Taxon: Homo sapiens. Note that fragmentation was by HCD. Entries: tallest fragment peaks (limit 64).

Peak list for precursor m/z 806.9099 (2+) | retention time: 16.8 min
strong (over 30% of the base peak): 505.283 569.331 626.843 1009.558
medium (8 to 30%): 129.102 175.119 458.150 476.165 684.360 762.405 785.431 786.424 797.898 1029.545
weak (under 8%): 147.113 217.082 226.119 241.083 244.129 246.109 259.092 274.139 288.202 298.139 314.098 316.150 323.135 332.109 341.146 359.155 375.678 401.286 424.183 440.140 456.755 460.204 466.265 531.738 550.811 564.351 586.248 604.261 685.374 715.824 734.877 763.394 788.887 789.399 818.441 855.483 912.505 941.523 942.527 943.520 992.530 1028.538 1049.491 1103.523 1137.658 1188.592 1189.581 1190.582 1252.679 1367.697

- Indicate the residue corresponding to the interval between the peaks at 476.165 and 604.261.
  Observed 128.096, residue mass 128.095, matched to lysine (K).

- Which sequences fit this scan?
  SGTN(+0.98)DKPGGPHYILR 0.99

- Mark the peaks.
  y9 at 1009.558; y11^2 at 626.843; y10^2 at 569.331; y9^2 at 505.283; parent-18^2 at 797.898; y12^2 at 684.360; y1 at 175.119; b5-18 at 458.150; b5 at 476.165; y8 at 912.505; y7 at 855.483; y10 at 1137.658; b6 at 604.261; y14^2 at 763.394; y3 at 401.286; internal TN(+0.98)DK at 460.204; internal N(+0.98)DK at 359.155; y2 at 288.202; y13^2 at 734.877; internal TN(+0.98)D at 332.109; y4 at 564.351; internal TN(+0.98) at 217.082; b3 at 246.109; b6-18 at 586.248; y12 at 1367.697; internal DK at 244.129; y11 at 1252.679; y9-17 at 992.530; y8^2 at 456.755; internal TN(+0.98)D-18 at 314.098